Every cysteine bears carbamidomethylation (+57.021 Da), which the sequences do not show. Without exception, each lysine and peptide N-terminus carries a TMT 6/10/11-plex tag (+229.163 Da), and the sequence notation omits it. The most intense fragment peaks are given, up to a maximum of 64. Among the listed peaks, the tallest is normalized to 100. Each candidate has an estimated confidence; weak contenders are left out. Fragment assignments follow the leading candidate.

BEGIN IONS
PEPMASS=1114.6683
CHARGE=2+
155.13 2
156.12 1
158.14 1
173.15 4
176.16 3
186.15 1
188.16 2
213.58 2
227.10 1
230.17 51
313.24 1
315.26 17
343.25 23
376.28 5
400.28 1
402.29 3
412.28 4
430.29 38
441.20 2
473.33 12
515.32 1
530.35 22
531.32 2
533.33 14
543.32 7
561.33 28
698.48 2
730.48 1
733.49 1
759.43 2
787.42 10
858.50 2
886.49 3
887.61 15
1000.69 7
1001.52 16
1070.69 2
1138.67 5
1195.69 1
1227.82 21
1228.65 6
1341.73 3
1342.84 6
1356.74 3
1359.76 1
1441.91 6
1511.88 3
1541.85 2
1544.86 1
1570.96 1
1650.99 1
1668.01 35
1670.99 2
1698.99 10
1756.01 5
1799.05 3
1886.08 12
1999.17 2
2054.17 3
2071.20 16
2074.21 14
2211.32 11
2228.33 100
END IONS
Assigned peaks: 227.10 = internal PE; 230.17 = cleaved tag; 315.26 = a1; 343.25 = b1; 376.28 = y1; 402.29 = a2; 412.28 = b2-H2O; 430.29 = b2; 441.20 = internal PEVD; 473.33 = y2; 530.35 = y3; 533.33 = a3; 543.32 = b3-H2O; 561.33 = b3; 698.48 = internal LNLK; 759.43 = a5; 787.42 = b5; 858.50 = a6; 886.49 = b6; 887.61 = y4; 1000.69 = y5; 1001.52 = b7; 1227.82 = y7; 1228.65 = b9; 1341.73 = b10; 1342.84 = y8; 1441.91 = y9; 1570.96 = y10; 1650.99 = y11-NH3; 1668.01 = y11; 1670.99 = a11; 1698.99 = b11; 1756.01 = b12; 1799.05 = y12; 1886.08 = y13; 2228.33 = parent
Likeliest peptide: ISMPEVDLNLKGPK
Conf.: 99%
Modified residues: only the fixed ones | Calculated mass: 2227.3219 Da | Error: +0.1 ppm | Bond coverage: 12 of 13 | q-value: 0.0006 | Protein's organism: Homo sapiens | Precursor neutral mass: 2227.322 Da

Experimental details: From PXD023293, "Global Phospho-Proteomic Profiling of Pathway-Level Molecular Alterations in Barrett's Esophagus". Organism(s): Homo sapiens. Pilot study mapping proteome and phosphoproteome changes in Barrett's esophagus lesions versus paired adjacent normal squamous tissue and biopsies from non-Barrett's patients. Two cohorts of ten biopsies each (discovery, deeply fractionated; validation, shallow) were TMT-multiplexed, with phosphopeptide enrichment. Sample conditions: material: esophageal biopsy; multiplexed: Barrett's esophagus, paired adjacent normal and non-Barrett's control biopsies. Peptides were generated by digestion with trypsin. MS/MS acquired on Q Exactive HF-X. These are deconvoluted peaks, so an ion of higher charge, the precursor included, can appear at its 1+ m/z.